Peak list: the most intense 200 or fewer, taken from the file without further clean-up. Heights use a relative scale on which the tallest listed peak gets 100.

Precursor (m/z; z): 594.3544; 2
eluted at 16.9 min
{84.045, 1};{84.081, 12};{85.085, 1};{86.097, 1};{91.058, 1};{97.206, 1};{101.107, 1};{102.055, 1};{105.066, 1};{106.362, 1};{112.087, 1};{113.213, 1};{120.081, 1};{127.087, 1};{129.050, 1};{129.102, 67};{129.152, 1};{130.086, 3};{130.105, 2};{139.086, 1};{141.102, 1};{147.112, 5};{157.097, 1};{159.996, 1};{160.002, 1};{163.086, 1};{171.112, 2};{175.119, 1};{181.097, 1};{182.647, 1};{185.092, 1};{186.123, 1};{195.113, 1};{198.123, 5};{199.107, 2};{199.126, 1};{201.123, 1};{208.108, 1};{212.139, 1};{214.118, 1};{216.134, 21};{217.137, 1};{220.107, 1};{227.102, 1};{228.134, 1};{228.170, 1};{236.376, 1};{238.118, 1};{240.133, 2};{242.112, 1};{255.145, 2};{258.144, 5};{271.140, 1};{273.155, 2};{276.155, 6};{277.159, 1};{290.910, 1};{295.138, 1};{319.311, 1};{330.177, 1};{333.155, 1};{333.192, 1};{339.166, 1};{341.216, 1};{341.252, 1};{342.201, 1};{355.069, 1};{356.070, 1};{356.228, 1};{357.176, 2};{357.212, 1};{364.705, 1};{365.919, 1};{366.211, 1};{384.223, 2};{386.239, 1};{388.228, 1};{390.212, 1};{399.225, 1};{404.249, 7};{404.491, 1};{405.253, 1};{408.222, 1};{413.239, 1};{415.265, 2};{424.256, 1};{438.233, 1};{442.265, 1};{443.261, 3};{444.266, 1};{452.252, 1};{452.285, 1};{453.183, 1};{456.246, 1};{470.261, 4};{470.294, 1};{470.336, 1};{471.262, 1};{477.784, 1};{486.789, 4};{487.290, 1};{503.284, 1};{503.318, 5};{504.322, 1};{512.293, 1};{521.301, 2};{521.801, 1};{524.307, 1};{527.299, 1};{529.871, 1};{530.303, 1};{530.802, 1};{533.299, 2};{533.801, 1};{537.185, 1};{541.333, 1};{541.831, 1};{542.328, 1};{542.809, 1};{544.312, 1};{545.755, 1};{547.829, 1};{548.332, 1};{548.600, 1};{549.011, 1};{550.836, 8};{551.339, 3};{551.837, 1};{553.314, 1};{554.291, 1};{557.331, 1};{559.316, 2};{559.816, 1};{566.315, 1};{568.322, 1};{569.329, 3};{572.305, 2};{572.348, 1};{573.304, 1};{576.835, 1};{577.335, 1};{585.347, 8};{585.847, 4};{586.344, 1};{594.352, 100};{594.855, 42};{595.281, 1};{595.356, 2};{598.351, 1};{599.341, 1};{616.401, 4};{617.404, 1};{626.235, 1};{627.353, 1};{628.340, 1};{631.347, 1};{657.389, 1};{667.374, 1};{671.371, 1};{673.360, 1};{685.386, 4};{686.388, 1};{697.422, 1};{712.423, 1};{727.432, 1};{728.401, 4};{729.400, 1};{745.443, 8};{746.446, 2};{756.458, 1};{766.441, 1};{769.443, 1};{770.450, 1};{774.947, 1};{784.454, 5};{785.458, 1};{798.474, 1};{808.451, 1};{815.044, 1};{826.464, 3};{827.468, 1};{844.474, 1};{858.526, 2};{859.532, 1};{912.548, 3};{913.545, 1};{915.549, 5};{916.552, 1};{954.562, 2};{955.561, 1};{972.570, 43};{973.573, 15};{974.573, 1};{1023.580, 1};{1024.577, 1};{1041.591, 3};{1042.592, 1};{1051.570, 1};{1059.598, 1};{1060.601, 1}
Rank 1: SKGGIEIVKEK
ID confidence: 0.99
Modifications: none
Monoisotopic mass: 1186.6921 Da
Source protein: Serine/threonine-protein kinase PRP4 homolog (PRP4K, Q13523)
Residues: 201-211
Species: Homo sapiens
Neutral mass: 1186.694 Da
Order not fixed by the main ion series: none
Peak assignments: 84.045 [immonium E-18]; 84.081 [immonium K-17]; 85.085 [immonium K-17 13C]; 86.097 [immonium L/I]; 101.107 [immonium K]; 102.055 [immonium E]; 129.102 [y1-18]; 130.086 [y1-17]; 130.105 [y1-18 13C]; 147.112 [y1]; 171.112 [internal GI]; 186.123 [internal KG]; 198.123 [b2-18]; 199.107 [b2-17]; 199.126 [b2-18 13C]; 216.134 [b2]; 217.137 [b2 13C]; 228.134 [internal GGI]; 228.170 [internal VK]; 255.145 [b3-18]; 258.144 [y2-18]; 273.155 [b3]; 276.155 [y2]; 277.159 [y2 13C]; 330.177 [b4]; 341.252 [internal IVK]; 342.201 [internal EIV]; 356.228 [internal KGGI]; 357.176 [internal GGIE]; 357.212 [internal VKE]; 386.239 [y3-18]; 404.249 [y3]; 405.253 [y3 13C]; 413.239 [internal GIEI]; 415.265 [a5]; 443.261 [b5]; 444.266 [b5 13C]; 470.294 [internal EIVK]; 477.784 [y9-18^2]; 486.789 [y9^2]; 487.290 [y9^2 13C]; 503.318 [y4]; 504.322 [y4 13C]; 512.293 [b10-18^2]; 521.301 [b10^2]; 521.801 [b10^2 13C]; 541.831 [y10-18^2]; 542.328 [y10-18^2 13C]; 550.836 [y10^2]; 551.339 [y10^2 13C]; 551.837 [y10^2 13C2]; 554.291 [b6-18]; 572.305 [b6]; 573.304 [b6 13C]; 585.347 [precursor-18^2]; 585.847 [precursor-18^2 13C]; 586.344 [precursor-18^2 13C2]; 594.352 [precursor^2]; 594.855 [precursor^2 13C]; 595.356 [precursor^2 13C2]; 616.401 [y5]; 617.404 [y5 13C]; 657.389 [a7]; 667.374 [b7-18]; 685.386 [b7]; 686.388 [b7 13C]; 727.432 [y6-18]; 745.443 [y6]; 746.446 [y6 13C]; 756.458 [a8]; 766.441 [b8-18]; 784.454 [b8]; 785.458 [b8 13C]; 858.526 [y7]; 859.532 [y7 13C]; 912.548 [b9]; 913.545 [b9 13C]; 915.549 [y8]; 916.552 [y8 13C]; 954.562 [y9-18]; 955.561 [y9-18 13C]; 972.570 [y9]; 973.573 [y9 13C]; 974.573 [y9 13C2]; 1023.580 [b10-18]; 1024.577 [b10-18 13C]; 1041.591 [b10]; 1042.592 [b10 13C]

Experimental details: The sample material stems from Homo sapiens. Recorded for this sample: strain: HEK293T; material: cells. Digestion protease: trypsin. Precursors were fragmented using HCD.